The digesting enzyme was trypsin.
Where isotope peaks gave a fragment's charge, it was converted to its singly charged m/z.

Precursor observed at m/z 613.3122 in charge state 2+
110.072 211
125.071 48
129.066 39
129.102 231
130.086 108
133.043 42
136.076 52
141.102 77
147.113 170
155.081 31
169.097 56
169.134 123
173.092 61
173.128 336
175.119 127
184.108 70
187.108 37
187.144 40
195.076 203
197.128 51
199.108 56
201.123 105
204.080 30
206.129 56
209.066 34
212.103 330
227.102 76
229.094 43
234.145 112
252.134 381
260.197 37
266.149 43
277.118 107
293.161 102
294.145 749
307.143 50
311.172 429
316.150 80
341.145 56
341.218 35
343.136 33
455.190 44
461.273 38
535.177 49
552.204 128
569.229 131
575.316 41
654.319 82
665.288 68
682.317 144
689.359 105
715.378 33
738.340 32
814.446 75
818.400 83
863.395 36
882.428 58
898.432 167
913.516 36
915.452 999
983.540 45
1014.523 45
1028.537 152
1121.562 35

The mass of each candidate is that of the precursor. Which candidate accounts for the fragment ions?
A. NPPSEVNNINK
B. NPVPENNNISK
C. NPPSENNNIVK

B
The matched b and y ions number 4 for A, 10 for B and 3 for C.

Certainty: almost certain, 99%
What each peak is:
  129.102 y1-H2O
  130.086 y1-NH3
  147.113 y1
  169.134 int PV-CO
  173.128 int IS-CO
  184.108 a2
  195.076 b2-NH3
  197.128 int PV
  199.108 int PE-CO
  201.123 int IS
  212.103 b2
  227.102 int PE
  229.094 int NN
  234.145 y2
  293.161 b3-H2O
  294.145 b3-NH3
  311.172 b3
  341.145 int PEN
  343.136 int NNN
  455.190 int PENN
  461.273 y4
  569.229 int PENNN
  575.316 y5
  682.317 int PENNNI
  689.359 y6
  818.400 y7
  898.432 y8-NH3
  915.452 y8
  1014.523 y9